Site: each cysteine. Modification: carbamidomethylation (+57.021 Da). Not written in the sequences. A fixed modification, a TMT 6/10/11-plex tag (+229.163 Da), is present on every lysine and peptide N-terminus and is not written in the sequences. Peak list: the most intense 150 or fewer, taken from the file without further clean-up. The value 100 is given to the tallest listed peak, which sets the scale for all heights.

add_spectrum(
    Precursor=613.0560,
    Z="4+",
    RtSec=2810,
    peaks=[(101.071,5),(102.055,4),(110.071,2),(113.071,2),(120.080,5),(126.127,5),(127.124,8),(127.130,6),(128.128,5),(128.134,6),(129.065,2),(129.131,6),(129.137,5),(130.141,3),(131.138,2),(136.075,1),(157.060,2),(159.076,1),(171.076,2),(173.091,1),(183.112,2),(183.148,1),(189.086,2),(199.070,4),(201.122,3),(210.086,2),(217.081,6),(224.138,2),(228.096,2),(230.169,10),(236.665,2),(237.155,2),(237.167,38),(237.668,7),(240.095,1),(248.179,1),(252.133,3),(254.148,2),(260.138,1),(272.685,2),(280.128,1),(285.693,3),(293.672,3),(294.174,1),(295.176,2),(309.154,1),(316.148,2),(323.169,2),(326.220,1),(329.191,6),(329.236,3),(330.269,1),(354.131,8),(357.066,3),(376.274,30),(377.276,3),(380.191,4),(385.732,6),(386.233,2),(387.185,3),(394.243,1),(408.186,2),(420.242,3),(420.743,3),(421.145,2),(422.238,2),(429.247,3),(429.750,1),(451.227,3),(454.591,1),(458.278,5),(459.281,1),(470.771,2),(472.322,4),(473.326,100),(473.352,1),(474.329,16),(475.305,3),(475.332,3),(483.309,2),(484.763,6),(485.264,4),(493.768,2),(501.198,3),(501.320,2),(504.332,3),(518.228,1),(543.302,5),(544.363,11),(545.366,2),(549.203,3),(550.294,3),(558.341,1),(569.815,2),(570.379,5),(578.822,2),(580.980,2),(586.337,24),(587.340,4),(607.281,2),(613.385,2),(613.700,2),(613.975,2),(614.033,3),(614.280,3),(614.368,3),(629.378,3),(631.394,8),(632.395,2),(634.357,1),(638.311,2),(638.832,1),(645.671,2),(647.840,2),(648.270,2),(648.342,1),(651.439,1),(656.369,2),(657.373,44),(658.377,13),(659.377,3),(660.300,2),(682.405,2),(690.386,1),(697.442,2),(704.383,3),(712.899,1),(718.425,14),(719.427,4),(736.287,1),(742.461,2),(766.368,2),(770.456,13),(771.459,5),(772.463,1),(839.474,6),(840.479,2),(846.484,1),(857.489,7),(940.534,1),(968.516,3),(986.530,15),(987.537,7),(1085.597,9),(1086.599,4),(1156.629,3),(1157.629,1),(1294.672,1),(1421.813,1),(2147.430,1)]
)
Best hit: VEQALSEVAS[Phospho]S[Phospho]LQSSAPK
Confidence: 98%
Mods: phosphorylation on S10 and phosphorylation on S11
Chemical formula: C93[13C]8H173N23[15N]2O40P2
Theoretical neutral mass: 2448.1956 Da
Error: -0.3 ppm
Matched intensity: 71%
Backbone bonds with an ion: 15 of 17
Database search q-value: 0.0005
Source protein: Tetratricopeptide repeat protein 7B (ttc7b, A0A8M3AJW5)
Location: 741-758
Taxon: Danio rerio
Neutral mass: 2448.195 Da
Annotated peaks: 101.071 = Q immonium | 102.055 = E immonium | 126.127 = reporter | 127.124 = reporter | 127.130 = reporter | 128.128 = reporter | 128.134 = reporter | 129.131 = reporter | 129.137 = reporter | 130.141 = reporter | 131.138 = reporter | 159.076 = int. SA | 183.112 = int. LS-H2O | 189.086 = int. SE-CO | 199.070 = int. SE-H2O | 201.122 = int. LS | 217.081 = int. SE | 230.169 = whole tag | 237.167 = y2++ | 237.668 = y2++ isotope | 272.685 = y3++ | 316.148 = int. SEV | 329.236 = b1 | 376.274 = y1 | 377.276 = y1 isotope | 387.185 = int. SEVA | 458.278 = b2 | 459.281 = b2 isotope | 473.326 = y2 | 474.329 = y2 isotope | 475.332 = y2 2nd isotope | 544.363 = y3 | 545.366 = y3 isotope | 558.341 = a3 | 586.337 = b3 | 587.340 = b3 isotope | 613.385 = y4-H2O | 629.378 = a4 | 631.394 = y4 | 632.395 = y4 isotope | 657.373 = b4 | 658.377 = b4 isotope | 659.377 = b4 2nd isotope | 718.425 = y5 | 719.427 = y5 isotope | 742.461 = a5 | 770.456 = b5 | 771.459 = b5 isotope | 772.463 = b5 2nd isotope | 839.474 = b6-H2O | 840.479 = b6-H2O isotope | 846.484 = y6 | 857.489 = b6 | 968.516 = b7-H2O | 986.530 = b7 | 987.537 = b7 isotope | 1085.597 = b8 | 1086.599 = b8 isotope | 1156.629 = b9 | 1157.629 = b9 isotope

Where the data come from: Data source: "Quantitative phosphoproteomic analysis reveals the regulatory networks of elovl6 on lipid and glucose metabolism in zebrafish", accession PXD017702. Sample organism: Danio rerio. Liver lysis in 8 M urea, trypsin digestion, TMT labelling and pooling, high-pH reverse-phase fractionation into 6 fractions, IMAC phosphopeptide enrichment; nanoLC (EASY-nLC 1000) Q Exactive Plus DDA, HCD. The sample: material: liver; extract: IMAC phosphopeptide enrichment; tmt mix: wild type and elovl6 knockout livers. Enzyme used for proteolysis: trypsin. MS instrument: Q Exactive Plus | fragmentation: HCD.